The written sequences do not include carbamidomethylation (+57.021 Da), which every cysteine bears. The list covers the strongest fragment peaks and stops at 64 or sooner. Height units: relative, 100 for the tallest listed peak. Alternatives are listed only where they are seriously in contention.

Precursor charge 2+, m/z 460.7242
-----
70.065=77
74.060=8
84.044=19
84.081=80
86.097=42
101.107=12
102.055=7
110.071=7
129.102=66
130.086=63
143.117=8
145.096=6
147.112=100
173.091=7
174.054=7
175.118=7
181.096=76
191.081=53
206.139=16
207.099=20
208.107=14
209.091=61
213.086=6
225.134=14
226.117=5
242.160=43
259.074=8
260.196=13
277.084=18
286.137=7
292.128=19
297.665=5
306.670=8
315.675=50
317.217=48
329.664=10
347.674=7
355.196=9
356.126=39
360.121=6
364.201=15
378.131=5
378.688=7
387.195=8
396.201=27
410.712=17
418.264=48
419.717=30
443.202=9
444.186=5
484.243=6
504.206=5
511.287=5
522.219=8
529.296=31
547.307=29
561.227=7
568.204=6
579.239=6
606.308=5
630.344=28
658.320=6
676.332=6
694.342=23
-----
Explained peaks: 147.112 -> y1 +K, 260.196 -> y2 +I, 317.217 -> y3 +G, 418.264 -> y4 +T, 547.307 -> y5 +Q(+0.98), 694.342 -> y6 +M(+15.99), 347.674 -> y6++, 396.201 -> y7++ +P, 129.102 -> y1-H2O, 130.086 -> y1-NH3, 529.296 -> y5-H2O, 630.344 -> y6-CH4SO, 676.332 -> y6-H2O, 315.675 -> y6-CH4SO++, 364.201 -> y7-CH4SO++, 387.195 -> y7-H2O++, 209.091 -> b2-H2O, 356.126 -> b3-H2O, 102.055 -> a1, 277.084 -> internal M(+15.99)Q(+0.98), 360.121 -> internal M(+15.99)Q(+0.98)T-H2O, 378.131 -> internal M(+15.99)Q(+0.98)T, 70.065 -> imm(P), 74.060 -> imm(T), 84.044 -> imm(E-H2O), 84.081 -> imm(K-NH3), 86.097 -> imm(L/I), 101.107 -> imm(K)
Proposed peptide: EPM(+15.99)Q(+0.98)TGIK [possible, 50%]; alternatively EPM(+15.99)Q(+0.98)TGLK [possible, 50%]
I/L variants: identical fragment masses.

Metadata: The material is from Mus musculus. Experimental condition: genotype: wild type; treatment: anti-MCCA antibody pull-down. Proteolysis was carried out with trypsin. Mass spectrometer Q Exactive, fragmentation HCD.